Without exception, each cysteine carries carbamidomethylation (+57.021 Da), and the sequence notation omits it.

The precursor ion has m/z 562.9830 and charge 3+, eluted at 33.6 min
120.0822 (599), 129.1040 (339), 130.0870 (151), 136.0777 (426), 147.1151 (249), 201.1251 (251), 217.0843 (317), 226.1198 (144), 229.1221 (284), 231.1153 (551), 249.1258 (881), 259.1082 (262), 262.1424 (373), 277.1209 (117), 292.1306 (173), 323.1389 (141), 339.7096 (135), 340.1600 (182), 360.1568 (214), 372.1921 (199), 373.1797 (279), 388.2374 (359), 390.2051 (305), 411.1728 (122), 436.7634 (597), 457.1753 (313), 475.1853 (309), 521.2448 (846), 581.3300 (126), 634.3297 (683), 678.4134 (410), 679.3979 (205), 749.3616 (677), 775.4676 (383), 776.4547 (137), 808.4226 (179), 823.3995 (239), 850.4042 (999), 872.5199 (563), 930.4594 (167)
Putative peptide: NPQLGAYAPPPHVIGR [highly likely, 90%]
PTMs: none
Molecular formula: C77H119N23O20
Precursor error: +16.0 ppm
Share of listed intensity explained: 23%
Bond coverage: 3 of 15
Observed mass: 1685.927 Da
Residues whose order the peaks leave open: N1-A8, P11-R16
Fragment matches: immonium Y at 136.0777; GAY internal at 292.1306; b3-NH3 at 323.1389; y6++ at 339.7096; y7++ at 388.2374; y8++ at 436.7634; y6 at 678.4134; y7 at 775.4676; y8 at 872.5199

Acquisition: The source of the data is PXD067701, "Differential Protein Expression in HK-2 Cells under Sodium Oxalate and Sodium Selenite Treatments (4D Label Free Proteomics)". The sample analysed here came from Homo sapiens. The sample: strain: HK-2; material: cells. Proteins were subjected to digestion with trypsin. Acquisition details: instrument Q Exactive, fragmentation HCD.